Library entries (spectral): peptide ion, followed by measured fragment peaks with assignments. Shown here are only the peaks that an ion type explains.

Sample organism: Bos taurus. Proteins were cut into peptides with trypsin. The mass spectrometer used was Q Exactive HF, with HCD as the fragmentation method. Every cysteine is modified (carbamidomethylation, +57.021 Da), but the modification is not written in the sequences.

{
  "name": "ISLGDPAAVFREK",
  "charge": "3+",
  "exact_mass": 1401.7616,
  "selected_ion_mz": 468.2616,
  "Mz": [147.113, 173.129, 183.112, 201.123, 258.146, 286.141, 459.264, 579.323, 678.389, 749.428, 917.514],
  "intensity": [20, 100, 10, 54, 9, 11, 24, 23, 21, 28, 39],
  "label": ["y1", "a2", "b2-H2O", "b2", "y2-H2O", "LGD internal", "y8^2", "y4", "y5", "y6", "y8"]
}
Confidence: 99%